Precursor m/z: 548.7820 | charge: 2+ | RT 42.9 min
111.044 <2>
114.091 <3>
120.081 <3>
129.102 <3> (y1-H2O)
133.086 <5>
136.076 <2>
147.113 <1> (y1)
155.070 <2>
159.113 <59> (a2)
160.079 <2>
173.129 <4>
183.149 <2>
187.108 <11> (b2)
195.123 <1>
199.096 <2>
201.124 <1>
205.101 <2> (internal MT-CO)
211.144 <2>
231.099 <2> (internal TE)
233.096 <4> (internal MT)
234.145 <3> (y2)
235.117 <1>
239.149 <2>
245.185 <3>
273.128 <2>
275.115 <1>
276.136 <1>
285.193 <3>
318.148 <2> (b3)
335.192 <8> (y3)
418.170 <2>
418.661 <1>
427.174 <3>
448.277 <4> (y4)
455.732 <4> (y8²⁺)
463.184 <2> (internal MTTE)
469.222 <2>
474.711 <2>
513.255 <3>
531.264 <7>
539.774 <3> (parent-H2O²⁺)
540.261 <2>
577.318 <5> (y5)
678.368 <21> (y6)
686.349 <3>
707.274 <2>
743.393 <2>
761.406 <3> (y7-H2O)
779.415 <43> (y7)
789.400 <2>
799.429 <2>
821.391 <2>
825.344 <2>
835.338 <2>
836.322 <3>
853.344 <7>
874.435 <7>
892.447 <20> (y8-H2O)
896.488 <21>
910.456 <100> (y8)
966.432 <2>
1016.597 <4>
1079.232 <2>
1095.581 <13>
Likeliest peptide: SVMTTEITSK 99%
Elemental formula: C45H81N11O18S
Calculated monoisotopic mass: 1095.5482 Da
Matched intensity: 68%
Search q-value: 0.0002

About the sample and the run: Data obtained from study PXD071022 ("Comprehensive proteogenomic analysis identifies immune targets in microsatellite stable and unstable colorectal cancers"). Biological source: Homo sapiens. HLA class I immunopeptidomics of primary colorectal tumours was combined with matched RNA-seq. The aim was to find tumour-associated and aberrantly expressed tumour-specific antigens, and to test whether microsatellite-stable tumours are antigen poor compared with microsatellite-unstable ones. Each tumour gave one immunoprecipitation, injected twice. Recorded for this sample: material: primary tumor tissue (colon); clinical group: gastrointestinal stromal tumor; extract: HLA class I peptides (W6/32 immunoprecipitation). Prep note: protease digestion skipped. Data were collected on Orbitrap Ascend.